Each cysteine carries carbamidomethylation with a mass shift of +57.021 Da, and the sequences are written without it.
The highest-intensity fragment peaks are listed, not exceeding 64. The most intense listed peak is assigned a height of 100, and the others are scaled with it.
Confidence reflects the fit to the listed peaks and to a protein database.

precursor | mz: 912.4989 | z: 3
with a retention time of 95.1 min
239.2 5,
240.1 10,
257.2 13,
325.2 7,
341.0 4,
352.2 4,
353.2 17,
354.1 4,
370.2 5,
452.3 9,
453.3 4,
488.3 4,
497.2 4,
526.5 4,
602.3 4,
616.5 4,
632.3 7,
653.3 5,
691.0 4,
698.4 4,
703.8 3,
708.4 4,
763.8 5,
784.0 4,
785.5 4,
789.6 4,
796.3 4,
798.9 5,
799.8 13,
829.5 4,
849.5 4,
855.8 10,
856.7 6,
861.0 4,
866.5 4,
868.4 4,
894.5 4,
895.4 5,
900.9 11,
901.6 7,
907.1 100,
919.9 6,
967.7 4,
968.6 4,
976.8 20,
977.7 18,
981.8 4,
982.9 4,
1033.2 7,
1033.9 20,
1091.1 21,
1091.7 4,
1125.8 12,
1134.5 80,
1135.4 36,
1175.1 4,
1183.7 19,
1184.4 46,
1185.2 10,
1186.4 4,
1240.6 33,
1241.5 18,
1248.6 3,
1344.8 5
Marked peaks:
y14++	798.9
y15++	855.8
y17++	976.8
y18++	1033.2
y20++	1134.5
y21++	1183.7
y22++	1240.6
b2	257.2
b3	370.2
b2-H2O	239.2
b2-NH3	240.1
b3-H2O	352.2
b3-NH3	353.2
b4-NH3	452.3
b6-H2O	653.3
b3-NH3 M+1	354.1
Ranking:
1. QQIVSDLNQLAQQTVLELQRPSAR	highly likely, 90%
PTMs: none
Molecular formula: C116H199N37O39
Mass error: +0.8 ppm
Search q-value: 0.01
Stretches of unproven order: S5-D6, N8-Q9, A11-R24

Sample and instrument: organism=Toxoplasma gondii. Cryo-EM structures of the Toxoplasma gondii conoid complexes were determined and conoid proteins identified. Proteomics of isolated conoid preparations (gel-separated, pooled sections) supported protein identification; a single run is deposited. Digestion of the proteins employed trypsin. For these measurements the instrument was Orbitrap Eclipse. Fragments were measured at unit resolution, so match them within 0.5 m/z.